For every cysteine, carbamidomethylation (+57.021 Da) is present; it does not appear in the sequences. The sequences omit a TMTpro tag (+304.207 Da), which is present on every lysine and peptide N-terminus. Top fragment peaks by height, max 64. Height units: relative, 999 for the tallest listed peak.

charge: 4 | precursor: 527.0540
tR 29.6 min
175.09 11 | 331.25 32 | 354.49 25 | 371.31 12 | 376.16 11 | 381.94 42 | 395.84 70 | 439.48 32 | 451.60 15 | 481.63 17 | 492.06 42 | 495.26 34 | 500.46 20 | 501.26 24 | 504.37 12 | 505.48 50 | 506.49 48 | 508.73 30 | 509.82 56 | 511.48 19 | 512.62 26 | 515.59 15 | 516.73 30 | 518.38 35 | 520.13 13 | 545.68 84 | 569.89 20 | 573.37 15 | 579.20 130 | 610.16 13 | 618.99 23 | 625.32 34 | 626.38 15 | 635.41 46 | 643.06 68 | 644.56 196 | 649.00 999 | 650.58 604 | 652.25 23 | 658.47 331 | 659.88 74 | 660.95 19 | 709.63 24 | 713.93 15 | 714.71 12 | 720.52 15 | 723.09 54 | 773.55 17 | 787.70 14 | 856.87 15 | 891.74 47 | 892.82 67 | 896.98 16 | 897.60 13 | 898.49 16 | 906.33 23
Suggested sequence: AEREPEASQKPVR, probability 99%
Elemental formula: C78[13C]14H155N23[15N]4O28
Theoretical neutral mass: 2104.1886 Da
Error: -0.8 ppm
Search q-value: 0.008
From protein: Protein 4.1 (Epb41, P48193)
Protein positions: 194-206
Organism: Mus musculus
Precursor neutral mass: 2104.187 Da
Residues whose order the peaks leave open: A1-E2, P5-E6, S8-R13
Peaks accounted for: 658.47 (y9 2+) | 644.56 (b12 3+ or b3-NH3) | 545.68 (y7 2+) | 395.84 (b4 2+) | 509.82 (y6 2+) | 723.09 (y10 2+) | 505.48 (b2) | 331.25 (b3 2+) | 508.73 (b6 2+)

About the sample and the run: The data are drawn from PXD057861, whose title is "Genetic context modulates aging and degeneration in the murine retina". Sample from Mus musculus. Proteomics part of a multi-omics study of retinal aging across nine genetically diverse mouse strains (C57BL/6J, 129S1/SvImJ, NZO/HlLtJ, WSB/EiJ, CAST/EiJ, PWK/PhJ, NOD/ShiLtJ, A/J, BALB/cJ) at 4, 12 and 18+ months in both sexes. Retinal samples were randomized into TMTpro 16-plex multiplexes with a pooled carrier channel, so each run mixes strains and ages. Sample details: material: retina; mixed conditions: nine mouse strains at 4, 12 and 18 months, both sexes, plus pooled carrier channel. Digest: trypsin. Instrument and fragmentation method: Orbitrap Eclipse, CID. The fragment scans are low resolution (about ±0.5 m/z).